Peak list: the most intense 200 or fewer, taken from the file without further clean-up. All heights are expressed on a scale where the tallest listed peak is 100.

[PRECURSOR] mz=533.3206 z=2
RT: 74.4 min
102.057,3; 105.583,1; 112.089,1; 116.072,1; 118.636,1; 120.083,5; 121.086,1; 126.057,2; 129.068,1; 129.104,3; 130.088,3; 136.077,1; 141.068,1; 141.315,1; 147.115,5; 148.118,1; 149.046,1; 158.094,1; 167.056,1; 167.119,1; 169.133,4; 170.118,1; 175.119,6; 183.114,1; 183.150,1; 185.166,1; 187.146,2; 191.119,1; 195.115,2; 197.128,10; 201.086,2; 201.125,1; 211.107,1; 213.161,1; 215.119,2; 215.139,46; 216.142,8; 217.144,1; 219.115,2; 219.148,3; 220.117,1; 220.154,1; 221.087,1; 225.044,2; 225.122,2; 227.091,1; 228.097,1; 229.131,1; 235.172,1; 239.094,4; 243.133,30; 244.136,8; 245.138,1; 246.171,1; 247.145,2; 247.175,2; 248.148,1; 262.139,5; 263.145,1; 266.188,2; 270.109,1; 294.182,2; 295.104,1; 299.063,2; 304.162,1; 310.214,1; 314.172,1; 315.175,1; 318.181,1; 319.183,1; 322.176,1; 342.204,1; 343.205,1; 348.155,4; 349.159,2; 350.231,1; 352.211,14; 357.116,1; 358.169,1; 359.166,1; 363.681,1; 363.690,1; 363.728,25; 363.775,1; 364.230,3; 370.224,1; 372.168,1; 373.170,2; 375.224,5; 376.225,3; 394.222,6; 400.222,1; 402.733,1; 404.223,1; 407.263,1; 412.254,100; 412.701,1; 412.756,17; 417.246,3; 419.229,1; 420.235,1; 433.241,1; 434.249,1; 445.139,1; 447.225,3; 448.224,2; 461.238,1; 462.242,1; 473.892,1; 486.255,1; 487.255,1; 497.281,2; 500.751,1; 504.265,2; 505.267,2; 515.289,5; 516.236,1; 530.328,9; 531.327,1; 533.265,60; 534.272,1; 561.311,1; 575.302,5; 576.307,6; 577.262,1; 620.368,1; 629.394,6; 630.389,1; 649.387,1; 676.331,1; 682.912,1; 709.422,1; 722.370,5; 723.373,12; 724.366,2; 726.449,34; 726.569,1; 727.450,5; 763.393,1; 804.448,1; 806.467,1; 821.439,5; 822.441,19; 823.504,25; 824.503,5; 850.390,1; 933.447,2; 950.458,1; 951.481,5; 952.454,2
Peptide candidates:
1. ELPPVLIER [99%]
Formula: C49H84N12O14
Intensity explained: 56%
Backbone bonds with an ion: 7 of 8
Annotated peaks: 158.094 y1-NH3 | 169.133 int(PV-CO) | 175.119 y1 | 185.166 int(VL-CO) | 197.128 int(PV) | 213.161 int(VL) | 215.139 a2 | 216.142 a2 isotope | 217.144 a2 2nd isotope | 225.122 b2-H2O | 243.133 b2 | 244.136 b2 isotope | 245.138 b2 2nd isotope | 294.182 int(PPV) | 304.162 y2 | 310.214 int(PVL) | 322.176 b3-H2O | 363.728 y6++ | 364.230 y6++ isotope | 400.222 y3-NH3 | 407.263 int(LPPV) | 412.254 y7++ | 412.756 y7++ isotope | 417.246 y3 | 419.229 b4-H2O | 530.328 y4 | 531.327 y4 isotope | 629.394 y5 | 649.387 b6 | 709.422 y6-NH3 | 726.449 y6 | 727.450 y6 isotope | 806.467 y7-NH3 | 823.504 y7 | 824.503 y7 isotope

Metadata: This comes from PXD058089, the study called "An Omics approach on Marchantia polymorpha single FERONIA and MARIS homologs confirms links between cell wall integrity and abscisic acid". Taxonomy: Marchantia polymorpha. Experimental condition: run type: fraction series; material: thallus with rhizoids; pooled conditions: Tak-1, Tak-2, Mpfer-1, Mpmri-1; extract: strong cation exchange fractionation; fraction: SCX fraction 5. Protease: trypsin. The fragmentation method was HCD, and the measurements were made on Q Exactive Plus.